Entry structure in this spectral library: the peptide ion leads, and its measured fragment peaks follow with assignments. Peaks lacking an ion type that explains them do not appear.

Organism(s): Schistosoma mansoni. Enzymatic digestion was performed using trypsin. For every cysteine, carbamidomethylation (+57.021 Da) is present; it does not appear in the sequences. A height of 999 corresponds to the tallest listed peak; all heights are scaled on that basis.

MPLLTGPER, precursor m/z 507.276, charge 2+
[882.502] 196 "y8" | [785.452] 510 "y7" | [672.367] 600 "y6" | [559.285] 482 "y5" | [458.238] 134 "y4" | [441.211] 25 "y4-NH3" | [401.215] 32 "y3" | [342.184] 215 "b3" |
[324.229] 32 "internal PLL" | [229.101] 32 "b2" | [227.103] 29 "internal PE" | [211.144] 172 "internal PL" | [201.106] 34 "a2" | [183.149] 150 "internal PL-CO" | [175.119] 276 "y1" | [104.053] 265 "imm. M" |
[102.055] 85 "imm. E" | [86.097] 999 "imm. L/I" | [84.045] 68 "imm. E-H2O"
Confidence: 0.98

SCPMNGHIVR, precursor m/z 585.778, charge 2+
[923.489] 999 "y8" | [906.460] 20 "y8-NH3" | [826.439] 123 "y7" | [695.396] 304 "y6" | [650.311] 14 "internal PMNGHI" | [581.350] 65 "y5" | [537.224] 61 "internal PMNGH" | [524.331] 15 "y4" |
[462.248] 60 "y8++" | [387.273] 18 "y3" | [274.188] 38 "y2" | [248.070] 100 "b2" | [229.101] 26 "internal PM" | [220.075] 56 "a2" | [201.106] 68 "internal PM-CO" | [175.119] 88 "y1" |
[133.043] 11 "imm. C(cam)" | [110.072] 42 "imm. H" | [87.056] 12 "imm. N" | [86.097] 41 "imm. L/I"
Confidence: 0.99

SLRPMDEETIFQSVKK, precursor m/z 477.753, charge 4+
[1041.468] 95 "b9-H2O" | [958.436] 137 "b8" | [930.434] 50 "a8" | [849.516] 184 "y7" | [829.386] 374 "b7" | [801.391] 57 "a7" | [736.435] 999 "y6" | [700.343] 567 "b6" |
[589.366] 251 "y5" | [585.318] 134 "b5" | [572.342] 180 "y5-NH3" | [571.357] 125 "y5-H2O" | [557.322] 109 "a5" | [500.228] 307 "internal RPMD" | [461.309] 413 "y4" | [357.224] 299 "b3" |
[344.128] 109 "internal PMD" | [276.134] 193 "internal FQ" | [275.207] 181 "y2" | [257.197] 67 "y2-H2O" | [215.139] 87 "internal TI" | [201.123] 145 "b2" | [187.144] 489 "internal TI-CO" | [173.128] 738 "a2" |
[147.113] 285 "y1"
Confidence: 0.99